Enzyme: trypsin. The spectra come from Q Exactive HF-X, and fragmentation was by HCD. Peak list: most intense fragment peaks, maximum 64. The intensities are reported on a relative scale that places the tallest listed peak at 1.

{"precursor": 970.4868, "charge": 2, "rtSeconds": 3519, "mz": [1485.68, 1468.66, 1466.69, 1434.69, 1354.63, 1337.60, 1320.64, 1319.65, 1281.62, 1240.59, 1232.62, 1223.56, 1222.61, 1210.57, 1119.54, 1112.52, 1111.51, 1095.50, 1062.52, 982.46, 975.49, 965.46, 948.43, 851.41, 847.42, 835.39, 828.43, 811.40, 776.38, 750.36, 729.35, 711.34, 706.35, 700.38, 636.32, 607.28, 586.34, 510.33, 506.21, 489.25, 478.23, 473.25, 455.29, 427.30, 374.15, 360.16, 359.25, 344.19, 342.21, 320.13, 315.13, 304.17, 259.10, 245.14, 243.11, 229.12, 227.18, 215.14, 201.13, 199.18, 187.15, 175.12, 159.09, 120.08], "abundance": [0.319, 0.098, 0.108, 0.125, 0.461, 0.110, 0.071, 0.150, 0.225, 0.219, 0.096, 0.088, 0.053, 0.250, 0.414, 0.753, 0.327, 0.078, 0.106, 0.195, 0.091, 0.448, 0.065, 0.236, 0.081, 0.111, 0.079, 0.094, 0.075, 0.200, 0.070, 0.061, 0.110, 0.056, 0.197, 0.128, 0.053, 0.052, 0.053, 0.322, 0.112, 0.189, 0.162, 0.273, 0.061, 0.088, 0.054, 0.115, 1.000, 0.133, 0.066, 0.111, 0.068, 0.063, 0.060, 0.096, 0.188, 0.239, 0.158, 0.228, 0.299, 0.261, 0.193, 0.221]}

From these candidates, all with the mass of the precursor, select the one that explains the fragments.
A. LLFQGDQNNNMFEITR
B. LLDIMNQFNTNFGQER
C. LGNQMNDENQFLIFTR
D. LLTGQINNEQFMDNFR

LLDIMNQFNTNFGQER, labeled B. Matched b and y fragment ions: 2 for A, 16 for B, 1 for C and 2 for D.

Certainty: 0.99
Peaks accounted for: 175.12 -> y1 | 304.17 -> y2 | 489.25 -> y4 | 636.32 -> y5 | 750.36 -> y6 | 851.41 -> y7 | 965.46 -> y8 | 1112.52 -> y9 | 1240.59 -> y10 | 1354.63 -> y11 | 1485.68 -> y12 | 227.18 -> b2 | 342.21 -> b3 | 455.29 -> b4 | 586.34 -> b5 | 700.38 -> b6 | 828.43 -> b7 | 948.43 -> y8-NH3 | 1095.50 -> y9-NH3 | 1223.56 -> y10-NH3 | 1337.60 -> y11-NH3 | 1468.66 -> y12-NH3 | 811.40 -> b7-NH3 | 1434.69 -> b12-NH3 | 199.18 -> a2 | 427.30 -> a4 | 201.13 -> int(LD-CO) | 229.12 -> int(LD) | 243.11 -> int(NQ) | 245.14 -> int(IM) | 315.13 -> int(GQE) | 360.16 -> int(DIM) | 374.15 -> int(MNQ) | 473.25 -> int(LDIM) | 120.08 -> imm F
Probably co-isolated: TLEEGQAVEFEVETSDR, charge 2, m/z 969.96; its peaks: 215.14 -> b2 | 344.19 -> b3 | 478.23 -> y4 | 607.28 -> y5 | 706.35 -> y6 | 729.35 -> b7 | 835.39 -> y7 | 982.46 -> y8 | 1111.51 -> y9 | 1210.57 -> y10 | 1281.62 -> y11 | 1466.69 -> y13